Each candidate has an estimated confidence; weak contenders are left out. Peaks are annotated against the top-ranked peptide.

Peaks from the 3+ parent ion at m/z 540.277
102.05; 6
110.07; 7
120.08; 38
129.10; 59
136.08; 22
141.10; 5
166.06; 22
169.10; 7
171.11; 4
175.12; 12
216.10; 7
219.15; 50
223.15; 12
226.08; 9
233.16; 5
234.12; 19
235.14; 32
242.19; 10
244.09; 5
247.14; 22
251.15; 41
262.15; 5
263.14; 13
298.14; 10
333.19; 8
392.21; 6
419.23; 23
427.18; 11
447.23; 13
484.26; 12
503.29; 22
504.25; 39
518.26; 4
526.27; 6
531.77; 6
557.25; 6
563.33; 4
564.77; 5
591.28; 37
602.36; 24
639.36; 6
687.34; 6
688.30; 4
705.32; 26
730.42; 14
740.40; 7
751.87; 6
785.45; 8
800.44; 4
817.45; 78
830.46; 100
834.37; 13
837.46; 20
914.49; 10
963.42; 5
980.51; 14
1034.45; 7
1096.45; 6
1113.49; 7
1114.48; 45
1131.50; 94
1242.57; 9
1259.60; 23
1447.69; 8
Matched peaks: y(11) = 1131.50 | a(2) = 219.15 | y(11)-NH3 = 1114.48 | y(5) = 504.25 | Imm-F = 120.08 | y(6) = 591.28 | y(7) = 705.32 | y(12) = 1259.60 | b(2) = 247.14 | y(8) = 834.37 | y(4) = 447.23 | y(1) = 175.12 | internal PAEE = 427.18 | internal PAE = 298.14 | internal LK = 242.19 | b(8) = 914.49 | internal EN-H2O = 226.08 | y(12)-NH3 = 1242.57 | y(3) = 333.19 | b(7) = 785.45 | internal EN-CO = 216.10 | y(10) = 1034.45 | internal PA = 169.10 | y(11)-H2O = 1113.49 | y(11)-H2O++ = 557.25 | Imm-E = 102.05 | y(14)-NH3++ = 751.87 | y(2) = 262.15 | internal EN = 244.09 | internal PA-CO = 141.10 | y(9) = 963.42 | y(7)-NH3 = 688.30
Best candidate: VFLKPAEENSGNASR
P(correct): 0.99
Other candidates: none
Modified residues: none; Molecular formula: C69H111N21O24; Theoretical neutral mass: 1617.8111 Da; Intensity explained: 48%; Backbone bonds with an ion: 13 of 14; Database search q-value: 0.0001; Observed mass: 1617.809 Da; Order not shown by the fragments: V1-F2
Likely interfering peptide: VYSQVTVQR [z=2] - b(2) = 263.14 | y(4) = 503.29 | y(5) = 602.36 | y(6) = 730.42 | y(7) = 817.45 | y(8) = 980.51

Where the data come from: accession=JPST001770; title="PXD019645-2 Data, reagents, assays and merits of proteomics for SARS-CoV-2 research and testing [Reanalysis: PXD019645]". The enzyme used for digestion was trypsin. Which instrument? Orbitrap Fusion Lumos.